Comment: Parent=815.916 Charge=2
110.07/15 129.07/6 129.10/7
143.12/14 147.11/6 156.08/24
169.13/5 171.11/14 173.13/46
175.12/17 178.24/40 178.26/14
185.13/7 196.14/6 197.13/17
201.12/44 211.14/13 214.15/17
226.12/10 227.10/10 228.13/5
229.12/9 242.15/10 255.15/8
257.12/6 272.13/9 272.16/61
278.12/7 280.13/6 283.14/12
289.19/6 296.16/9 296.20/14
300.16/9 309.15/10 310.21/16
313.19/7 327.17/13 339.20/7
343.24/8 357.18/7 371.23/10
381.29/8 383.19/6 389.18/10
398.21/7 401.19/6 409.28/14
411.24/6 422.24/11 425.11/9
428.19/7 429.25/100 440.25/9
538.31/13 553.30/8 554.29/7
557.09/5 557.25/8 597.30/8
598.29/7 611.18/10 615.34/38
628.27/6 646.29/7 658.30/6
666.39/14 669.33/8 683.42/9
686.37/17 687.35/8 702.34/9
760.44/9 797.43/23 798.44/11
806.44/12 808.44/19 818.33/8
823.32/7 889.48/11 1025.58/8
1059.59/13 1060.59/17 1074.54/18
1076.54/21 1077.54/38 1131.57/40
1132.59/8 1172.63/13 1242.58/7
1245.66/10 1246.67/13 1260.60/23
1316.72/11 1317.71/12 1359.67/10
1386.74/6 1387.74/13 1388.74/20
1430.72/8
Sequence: TVAVEGPYQAWPGQK
Assignment confidence: 99%
Formula: C75H111N19O22
Bonds covered: 9 of 14
Observed mass: 1629.817 Da
Interpreted peaks:
y1-18 129.10
y1 147.11
a2 173.13
b2 201.12
b3 272.16
int. PGQ 283.14
int. AVE 300.16
a4 343.24
int. AVEG 357.18
b4 371.23
int. VEGP 383.19
int. PYQ 389.18
y4-18 411.24
y4 429.25
y5-17 598.29
y5 615.34
y6-17 669.33
y6 686.37
y9 1074.54
y10 1131.57
y11-18 1242.58
y11 1260.60
y12 1359.67
y13 1430.72

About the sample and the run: The sample is from Moorella thermoacetica ATCC 39073. Sample details: strain: ATCC 39073. Proteins were proteolysed with trypsin. The peptide ions were fragmented by HCD; the mass spectrometer was Orbitrap Fusion Lumos.